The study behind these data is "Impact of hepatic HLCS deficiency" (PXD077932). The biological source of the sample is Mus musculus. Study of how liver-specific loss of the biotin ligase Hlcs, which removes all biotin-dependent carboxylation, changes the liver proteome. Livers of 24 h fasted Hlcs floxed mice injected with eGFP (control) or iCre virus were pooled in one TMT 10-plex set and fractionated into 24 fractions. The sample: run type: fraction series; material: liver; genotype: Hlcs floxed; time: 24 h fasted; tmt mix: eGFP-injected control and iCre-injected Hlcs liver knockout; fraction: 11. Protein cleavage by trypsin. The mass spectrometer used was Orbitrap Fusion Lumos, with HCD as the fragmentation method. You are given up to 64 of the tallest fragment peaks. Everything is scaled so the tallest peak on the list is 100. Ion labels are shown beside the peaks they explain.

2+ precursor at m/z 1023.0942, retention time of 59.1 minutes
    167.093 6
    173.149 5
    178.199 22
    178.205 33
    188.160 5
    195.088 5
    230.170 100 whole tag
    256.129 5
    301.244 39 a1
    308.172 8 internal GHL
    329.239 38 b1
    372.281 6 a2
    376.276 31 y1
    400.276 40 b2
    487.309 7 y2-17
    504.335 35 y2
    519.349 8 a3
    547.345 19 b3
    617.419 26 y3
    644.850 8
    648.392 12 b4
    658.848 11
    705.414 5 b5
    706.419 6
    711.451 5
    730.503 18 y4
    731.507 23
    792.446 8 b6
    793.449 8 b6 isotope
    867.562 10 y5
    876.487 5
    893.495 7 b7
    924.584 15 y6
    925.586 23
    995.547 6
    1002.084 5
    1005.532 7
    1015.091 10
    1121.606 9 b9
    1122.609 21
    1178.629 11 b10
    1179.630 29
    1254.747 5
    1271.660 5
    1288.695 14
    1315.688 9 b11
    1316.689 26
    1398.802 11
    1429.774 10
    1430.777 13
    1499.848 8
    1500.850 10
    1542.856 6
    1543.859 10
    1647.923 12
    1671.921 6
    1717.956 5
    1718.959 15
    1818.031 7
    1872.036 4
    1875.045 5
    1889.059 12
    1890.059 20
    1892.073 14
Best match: [TMT6plex]-VAFTGSTEVGHLIQK[TMT6plex]
How sure: confident, 99%
Modifications: a TMT 6/10/11-plex tag on the N-terminus and a TMT 6/10/11-plex tag on K15; Monoisotopic mass: 2044.1723 Da; Precursor mass error: +0.8 ppm; Share of listed intensity explained: 51%; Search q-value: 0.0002; Protein: Aldehyde dehydrogenase X, mitochondrial (Aldh1b1, Q9CZS1); Order not fixed by the main ion series: E8-V9